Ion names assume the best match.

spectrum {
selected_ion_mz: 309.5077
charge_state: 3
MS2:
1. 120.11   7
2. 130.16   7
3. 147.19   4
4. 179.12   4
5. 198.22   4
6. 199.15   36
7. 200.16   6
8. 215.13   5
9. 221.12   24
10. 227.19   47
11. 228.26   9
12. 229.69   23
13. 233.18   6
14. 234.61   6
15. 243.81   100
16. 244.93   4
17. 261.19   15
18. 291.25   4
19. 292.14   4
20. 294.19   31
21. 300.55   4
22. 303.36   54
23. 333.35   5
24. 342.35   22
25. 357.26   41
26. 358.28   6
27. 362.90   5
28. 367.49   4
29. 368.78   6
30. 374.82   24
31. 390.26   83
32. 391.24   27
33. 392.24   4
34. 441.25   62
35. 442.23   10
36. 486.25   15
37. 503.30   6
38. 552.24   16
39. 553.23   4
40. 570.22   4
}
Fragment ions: 120.11 = immonium F, 147.19 = y1, 179.12 = b3++, 221.12 = y3++, 243.81 = b4++, 294.19 = y2, 342.35 = y5++, 357.26 = b3, 358.28 = b3 isotope, 441.25 = y3, 442.23 = y3 isotope, 486.25 = b4, 552.24 = y4-H2O, 570.22 = y4
Peptide: SRIEFFK
Confidence: 99%
Modifications: none
Elemental formula: C44H67N11O11
Mass error: -0.9 ppm
Share of listed intensity explained: 46%
Bonds covered: 5 of 6
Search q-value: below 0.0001
Observed mass: 925.501 Da

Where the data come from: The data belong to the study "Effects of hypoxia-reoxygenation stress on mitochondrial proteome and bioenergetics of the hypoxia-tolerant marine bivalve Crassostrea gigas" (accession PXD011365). The analysed material came from Magallana gigas. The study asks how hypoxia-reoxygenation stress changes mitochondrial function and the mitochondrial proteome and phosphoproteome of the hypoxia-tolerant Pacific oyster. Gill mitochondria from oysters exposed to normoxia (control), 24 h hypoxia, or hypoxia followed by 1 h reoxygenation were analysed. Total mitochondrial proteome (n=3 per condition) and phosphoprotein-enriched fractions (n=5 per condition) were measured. Digestion of the proteins employed trypsin. Fragment masses are of low resolution, good to about 0.5 m/z.